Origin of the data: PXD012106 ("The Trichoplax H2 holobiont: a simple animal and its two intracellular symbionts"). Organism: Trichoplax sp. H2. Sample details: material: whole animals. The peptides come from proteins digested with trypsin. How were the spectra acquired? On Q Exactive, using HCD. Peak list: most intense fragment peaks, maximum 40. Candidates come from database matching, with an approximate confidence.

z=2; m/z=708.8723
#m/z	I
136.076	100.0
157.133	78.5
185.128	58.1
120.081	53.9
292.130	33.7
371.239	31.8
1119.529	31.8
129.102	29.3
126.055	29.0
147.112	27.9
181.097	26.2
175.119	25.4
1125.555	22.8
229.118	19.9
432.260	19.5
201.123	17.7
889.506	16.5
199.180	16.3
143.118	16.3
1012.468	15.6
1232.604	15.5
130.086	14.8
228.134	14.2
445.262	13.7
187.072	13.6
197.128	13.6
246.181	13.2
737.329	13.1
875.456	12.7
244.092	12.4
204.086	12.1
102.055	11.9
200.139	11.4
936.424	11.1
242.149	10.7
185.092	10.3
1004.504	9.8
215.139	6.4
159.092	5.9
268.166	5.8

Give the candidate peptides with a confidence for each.
ALLDESNELWVK (prob. 0.99)

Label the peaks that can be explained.
157.133 = a2, 185.128 = b2, 1119.529 = y9, 129.102 = y1-H2O, 147.112 = y1, 432.260 = y3, 1232.604 = y10, 130.086 = y1-NH3, 246.181 = y2, 875.456 = y7, 102.055 = imm. E, 1004.504 = y8, 159.092 = imm. W

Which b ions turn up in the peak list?
b2.

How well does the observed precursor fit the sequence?
The computed m/z is 708.8721; the error is therefore +0.3 ppm.

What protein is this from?
Syntaxin-binding protein 1 (TRIADDRAFT_20443, B3RPC7, Trichoplax adhaerens), residues 271 to 282.

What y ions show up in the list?
y1, y2, y3, y7, y8, y9 and y10.